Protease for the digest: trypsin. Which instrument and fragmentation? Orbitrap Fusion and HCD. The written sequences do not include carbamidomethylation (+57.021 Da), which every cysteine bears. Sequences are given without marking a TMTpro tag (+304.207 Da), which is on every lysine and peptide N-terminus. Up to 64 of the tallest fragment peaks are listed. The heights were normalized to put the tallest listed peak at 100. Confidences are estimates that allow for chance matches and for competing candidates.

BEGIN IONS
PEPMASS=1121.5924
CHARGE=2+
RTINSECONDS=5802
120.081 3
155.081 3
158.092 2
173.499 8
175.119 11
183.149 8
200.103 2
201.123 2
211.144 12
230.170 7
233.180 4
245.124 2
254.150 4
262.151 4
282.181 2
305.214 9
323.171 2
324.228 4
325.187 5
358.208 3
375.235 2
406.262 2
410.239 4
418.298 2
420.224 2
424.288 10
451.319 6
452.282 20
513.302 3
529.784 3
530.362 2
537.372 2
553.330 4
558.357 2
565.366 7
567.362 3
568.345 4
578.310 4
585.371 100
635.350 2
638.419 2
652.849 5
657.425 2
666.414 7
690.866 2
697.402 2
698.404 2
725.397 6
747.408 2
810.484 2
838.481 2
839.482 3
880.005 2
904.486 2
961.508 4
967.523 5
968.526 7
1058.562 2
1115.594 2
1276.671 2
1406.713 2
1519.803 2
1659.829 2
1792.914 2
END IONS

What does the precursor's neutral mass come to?
2241.170 Da, the result of (m/z minus 1.00728) times 2.

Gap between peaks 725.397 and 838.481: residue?
It works out to 113.084, which fits leucine or isoleucine (L/I) (residue mass 113.084).

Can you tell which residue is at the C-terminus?
R, that is, arginine.

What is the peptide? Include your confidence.
FLCLEFSQVNDPLISR - 99%

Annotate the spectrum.
175.12 [y1], 262.15 [y2], 375.24 [y3], 585.37 [y5], 452.28 [b1], 565.37 [b2], 725.40 [b3], 838.48 [b4], 967.52 [b5], 158.09 [y1-NH3], 245.12 [y2-NH3], 358.21 [y3-NH3], 567.36 [y5-H2O], 568.35 [y5-NH3], 1659.83 [y14-H2O], 424.29 [a1], 537.37 [a2], 697.40 [a3], 810.48 [a4], 183.15 [int PL-CO], 201.12 [int IS], 211.14 [int PL], 324.23 [int PLI], 120.08 [imm(F)], 305.21 [cleaved tag]

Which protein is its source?
2-methoxy-6-polyprenyl-1,4-benzoquinol methylase, mitochondrial (Coq5, Q4G064), residues 242 to 257.

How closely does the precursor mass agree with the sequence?
Compared with the calculated m/z (1121.5967), the error amounts to -3.8 ppm.

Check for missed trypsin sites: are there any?
None were missed.